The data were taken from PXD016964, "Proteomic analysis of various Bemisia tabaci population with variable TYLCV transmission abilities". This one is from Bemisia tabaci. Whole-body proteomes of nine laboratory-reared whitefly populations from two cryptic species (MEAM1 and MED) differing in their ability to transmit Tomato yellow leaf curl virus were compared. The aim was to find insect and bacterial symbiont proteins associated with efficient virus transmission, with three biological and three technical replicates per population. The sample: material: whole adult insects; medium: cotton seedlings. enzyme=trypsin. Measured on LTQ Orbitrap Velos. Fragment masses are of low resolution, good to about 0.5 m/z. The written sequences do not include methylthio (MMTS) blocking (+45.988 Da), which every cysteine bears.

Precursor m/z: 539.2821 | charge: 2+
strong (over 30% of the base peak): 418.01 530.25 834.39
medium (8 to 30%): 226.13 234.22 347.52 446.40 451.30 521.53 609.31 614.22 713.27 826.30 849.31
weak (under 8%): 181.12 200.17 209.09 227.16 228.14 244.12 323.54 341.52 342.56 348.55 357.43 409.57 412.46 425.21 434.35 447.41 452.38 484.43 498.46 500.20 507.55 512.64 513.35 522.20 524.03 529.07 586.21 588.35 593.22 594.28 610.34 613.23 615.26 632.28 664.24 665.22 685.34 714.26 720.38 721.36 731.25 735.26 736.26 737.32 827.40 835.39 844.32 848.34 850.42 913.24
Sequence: ENPQYVLSK
P(correct): 99%
Other possibilities: none
Mods: none
Matched intensity: 75%
Cleavages seen: 5 of 8
Residues whose order the peaks leave open: E1-N2, P3-Q4, S8-K9
Peaks accounted for:
m/z 226.13: b2-H2O
m/z 234.22: y2
m/z 244.12: b2
m/z 347.52: y3
m/z 418.01: y7++
m/z 446.40: y4
m/z 447.41: y4 13C
m/z 451.30: b4-H2O
m/z 452.38: b4-H2O 13C
m/z 530.25: parent-H2O++
m/z 609.31: y5
m/z 610.34: y5 13C
m/z 614.22: b5-H2O
m/z 713.27: b6-H2O
m/z 720.38: y6-NH3
m/z 721.36: y6-NH3 13C
m/z 826.30: b7-H2O
m/z 834.39: y7
m/z 835.39: y7 13C